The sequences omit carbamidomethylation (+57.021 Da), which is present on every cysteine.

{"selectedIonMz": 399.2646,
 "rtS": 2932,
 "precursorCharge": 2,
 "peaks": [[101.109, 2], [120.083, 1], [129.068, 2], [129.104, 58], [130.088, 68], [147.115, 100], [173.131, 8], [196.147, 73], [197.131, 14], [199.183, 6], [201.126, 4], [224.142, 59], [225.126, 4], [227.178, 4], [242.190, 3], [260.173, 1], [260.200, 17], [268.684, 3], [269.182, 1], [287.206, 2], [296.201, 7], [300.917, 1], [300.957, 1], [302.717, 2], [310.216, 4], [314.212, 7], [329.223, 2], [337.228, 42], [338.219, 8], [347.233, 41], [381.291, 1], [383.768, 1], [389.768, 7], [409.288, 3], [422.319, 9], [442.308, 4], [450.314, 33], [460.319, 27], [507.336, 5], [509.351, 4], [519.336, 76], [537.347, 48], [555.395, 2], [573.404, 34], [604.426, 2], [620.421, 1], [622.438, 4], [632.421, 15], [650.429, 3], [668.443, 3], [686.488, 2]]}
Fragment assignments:
101.11 imm K
129.10 y1-H2O
130.09 y1-NH3
147.12 y1
197.13 a2
225.13 b2
242.19 y2-H2O
260.20 y2
287.21 y5²⁺
296.20 int LLS-H2O
310.22 a3
314.21 int LLS
329.22 y3-H2O
347.23 y3
442.31 y4-H2O
460.32 y4
555.40 y5-H2O
573.40 y5
686.49 y6
Matches:
- (pyro)-QLLLSIK (0.99)
Modifications: cyclisation to pyroglutamate on the N-terminus
Elemental formula: C38H68N8O10
Calculated mass: 796.5058 Da
Precursor error: +11.0 ppm
Intensity explained: 48%
Bonds covered: 6 of 6
Protein: Arginine deiminase (arcA, A0AAW8RAT9)
Measured neutral mass: 796.515 Da
Order not shown by the fragments: none

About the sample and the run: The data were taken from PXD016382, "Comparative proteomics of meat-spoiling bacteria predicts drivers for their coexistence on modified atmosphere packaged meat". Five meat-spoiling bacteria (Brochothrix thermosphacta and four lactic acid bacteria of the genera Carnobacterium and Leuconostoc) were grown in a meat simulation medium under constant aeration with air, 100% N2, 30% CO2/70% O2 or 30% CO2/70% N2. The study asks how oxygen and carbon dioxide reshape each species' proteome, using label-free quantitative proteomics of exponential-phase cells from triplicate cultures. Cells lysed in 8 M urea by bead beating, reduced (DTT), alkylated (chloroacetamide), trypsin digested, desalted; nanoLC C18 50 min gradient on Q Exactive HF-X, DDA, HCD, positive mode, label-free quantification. Sample details: material: bacterial cells; medium: meat simulation medium; time: exponential growth phase. The enzyme used for digestion was trypsin. The instrument in this experiment was Q Exactive HF-X; ions were fragmented by HCD.